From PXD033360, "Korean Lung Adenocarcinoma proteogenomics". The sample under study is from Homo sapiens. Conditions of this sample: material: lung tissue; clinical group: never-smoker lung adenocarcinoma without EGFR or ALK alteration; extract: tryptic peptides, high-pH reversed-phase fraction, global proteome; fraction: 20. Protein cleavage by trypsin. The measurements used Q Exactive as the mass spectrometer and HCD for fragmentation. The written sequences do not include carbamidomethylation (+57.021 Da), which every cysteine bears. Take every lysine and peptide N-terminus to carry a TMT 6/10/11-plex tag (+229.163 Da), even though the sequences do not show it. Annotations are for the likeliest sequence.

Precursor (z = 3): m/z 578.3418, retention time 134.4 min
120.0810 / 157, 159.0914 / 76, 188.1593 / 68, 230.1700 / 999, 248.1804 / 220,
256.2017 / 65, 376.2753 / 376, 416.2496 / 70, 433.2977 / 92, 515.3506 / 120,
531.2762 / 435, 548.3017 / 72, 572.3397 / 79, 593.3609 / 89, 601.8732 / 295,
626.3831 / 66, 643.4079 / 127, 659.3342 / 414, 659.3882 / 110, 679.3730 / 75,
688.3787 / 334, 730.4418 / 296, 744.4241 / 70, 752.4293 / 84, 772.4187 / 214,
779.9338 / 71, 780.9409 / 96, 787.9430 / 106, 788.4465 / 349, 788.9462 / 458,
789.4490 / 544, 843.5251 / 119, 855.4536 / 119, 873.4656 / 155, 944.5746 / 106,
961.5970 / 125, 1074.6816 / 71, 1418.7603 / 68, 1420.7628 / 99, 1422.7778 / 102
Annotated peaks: 376.28 y(1) +K, 961.60 y(6), 1074.68 y(7) +L, 601.87 y(8)^2 +Q, 659.39 y(9)^2 +D, 416.25 b(1) +W, 531.28 b(2) +D, 659.33 b(3) +Q, 772.42 b(4) +L, 873.47 b(5) +T, 679.37 b(9)^2, 515.35 y(2)-NH3, 643.41 y(3)-NH3, 730.44 y(4)-NH3, 843.53 y(5)-NH3, 944.57 y(6)-NH3, 593.36 y(8)-NH3^2, 855.45 b(5)-H2O, 744.42 a(4), 572.34 prec-H2O^3, 159.09 W immonium, 230.17 intact tag
Call: WDQLTLSQRK
Estimated confidence: confident
Runners-up: none in contention
Modified residues: only the fixed ones; Molecular formula: C72[13C]8H131N19[15N]2O21; Theoretical neutral mass: 1732.0037 Da; Backbone bonds with an ion: 6 of 9; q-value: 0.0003; Protein's organism: Homo sapiens